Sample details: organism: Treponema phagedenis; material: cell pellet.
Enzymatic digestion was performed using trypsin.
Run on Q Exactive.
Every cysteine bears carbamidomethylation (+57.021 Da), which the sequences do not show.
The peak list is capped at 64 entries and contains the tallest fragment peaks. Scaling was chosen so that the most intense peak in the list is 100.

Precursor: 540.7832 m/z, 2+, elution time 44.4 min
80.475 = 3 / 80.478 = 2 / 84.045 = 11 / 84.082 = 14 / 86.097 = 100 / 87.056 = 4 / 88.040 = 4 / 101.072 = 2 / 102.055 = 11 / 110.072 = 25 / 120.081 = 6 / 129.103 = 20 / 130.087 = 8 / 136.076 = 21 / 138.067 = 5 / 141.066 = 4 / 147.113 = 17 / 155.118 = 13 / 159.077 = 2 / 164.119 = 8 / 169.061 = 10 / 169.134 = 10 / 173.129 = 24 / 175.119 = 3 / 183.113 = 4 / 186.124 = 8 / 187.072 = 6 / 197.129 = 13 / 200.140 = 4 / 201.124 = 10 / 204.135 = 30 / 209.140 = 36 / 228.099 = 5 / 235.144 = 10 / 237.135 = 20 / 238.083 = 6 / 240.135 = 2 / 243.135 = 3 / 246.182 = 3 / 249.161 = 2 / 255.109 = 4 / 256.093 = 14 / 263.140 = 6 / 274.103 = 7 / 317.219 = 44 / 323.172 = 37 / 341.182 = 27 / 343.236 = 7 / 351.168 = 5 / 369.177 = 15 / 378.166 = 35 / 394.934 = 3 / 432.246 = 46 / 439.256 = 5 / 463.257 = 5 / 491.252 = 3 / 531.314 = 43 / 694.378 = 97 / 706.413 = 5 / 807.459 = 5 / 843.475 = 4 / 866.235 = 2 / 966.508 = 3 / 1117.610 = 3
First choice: EGSIYVDLGK
Confidence: almost certain
Modified residues: none
Chemical formula: C48H77N11O17
Monoisotopic mass: 1079.5499 Da
Mass error: +1.8 ppm
Bonds covered: 8 of 9
Order not shown by the fragments: E1-G2
Assigned peaks: 84.05 [imm E-H2O], 84.08 [imm K-NH3], 86.10 [imm L/I], 88.04 [imm D], 102.06 [a1], 129.10 [y1-H2O], 130.09 [y1-NH3], 136.08 [imm Y], 147.11 [y1], 159.08 [a2], 169.06 [b2-H2O], 173.13 [int SI-CO], 183.11 [int SI-H2O], 186.12 [y2-H2O], 187.07 [b2], 201.12 [int SI], 204.14 [y2], 235.14 [int YV-CO], 256.09 [b3-H2O], 263.14 [int YV], 274.10 [b3], 317.22 [y3], 369.18 [b4-H2O], 378.17 [int YVD], 432.25 [y4], 463.26 [int SIYV], 491.25 [int IYVD], 531.31 [y5], 694.38 [y6], 807.46 [y7]